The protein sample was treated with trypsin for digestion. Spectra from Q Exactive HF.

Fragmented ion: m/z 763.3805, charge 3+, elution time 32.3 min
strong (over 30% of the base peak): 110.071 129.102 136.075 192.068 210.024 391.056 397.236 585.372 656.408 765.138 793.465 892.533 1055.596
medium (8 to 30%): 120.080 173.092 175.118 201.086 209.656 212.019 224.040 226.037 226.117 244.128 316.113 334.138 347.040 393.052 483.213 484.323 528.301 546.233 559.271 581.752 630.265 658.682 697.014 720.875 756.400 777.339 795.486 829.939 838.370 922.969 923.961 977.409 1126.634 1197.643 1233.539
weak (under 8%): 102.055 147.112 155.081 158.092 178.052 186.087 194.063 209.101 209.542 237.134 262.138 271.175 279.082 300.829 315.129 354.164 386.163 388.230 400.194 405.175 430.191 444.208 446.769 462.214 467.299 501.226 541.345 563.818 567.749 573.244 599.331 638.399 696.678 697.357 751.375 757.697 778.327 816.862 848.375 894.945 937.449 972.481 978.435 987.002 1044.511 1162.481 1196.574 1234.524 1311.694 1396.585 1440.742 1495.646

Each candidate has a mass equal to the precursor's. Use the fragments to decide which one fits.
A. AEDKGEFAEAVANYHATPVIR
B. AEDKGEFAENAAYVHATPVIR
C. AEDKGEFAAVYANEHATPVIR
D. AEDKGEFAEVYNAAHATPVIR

B fits best. Matching b and y ions: 24 for A, 36 for B, 22 for C and 24 for D.

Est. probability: 0.99
Identified fragments:
| m/z | ion |
|---|---|
| 102.055 | Imm-E |
| 110.071 | Imm-H |
| 120.080 | Imm-F |
| 136.075 | Imm-Y |
| 158.092 | y1-NH3 |
| 173.092 | a2 |
| 175.118 | y1 |
| 186.087 | int. NA |
| 201.086 | b2 |
| 209.101 | int. HA |
| 237.134 | int. VH |
| 244.128 | int. DK |
| 271.175 | y2-NH3 |
| 315.129 | int. AEN |
| 316.113 | b3 |
| 334.138 | int. GEF |
| 386.163 | int. AENA |
| 388.230 | y7-H2O++ |
| 397.236 | y7++ |
| 400.194 | int. YVH |
| 405.175 | int. GEFA |
| 430.191 | int. EDKG |
| 444.208 | b4 |
| 446.769 | y8++ |
| 467.299 | y4-NH3 |
| 483.213 | b5-H2O |
| 484.323 | y4 |
| 501.226 | b5 |
| 528.301 | y9++ |
| 546.233 | b10++ |
| 563.818 | y10++ |
| 573.244 | b11-NH3++ |
| 581.752 | b11++ |
| 585.372 | y5 |
| 599.331 | y11++ |
| 630.265 | b6 |
| 638.399 | y6-H2O |
| 656.408 | y6 |
| 720.875 | y13++ |
| 756.400 | y14++ |
| 757.697 | precursor-NH3+++ |
| 777.339 | b7 |
| 793.465 | y7 |
| 816.862 | b15++ |
| 829.939 | y15++ |
| 848.375 | b8 |
| 892.533 | y8 |
| 922.969 | y17++ |
| 977.409 | b9 |
| 987.002 | y18++ |
| 1044.511 | y19++ |
| 1055.596 | y9 |
| 1126.634 | y10 |
| 1162.481 | b11 |
| 1233.539 | b12 |
| 1311.694 | y12 |
| 1396.585 | b13 |
| 1440.742 | y13 |
| 1495.646 | b14 |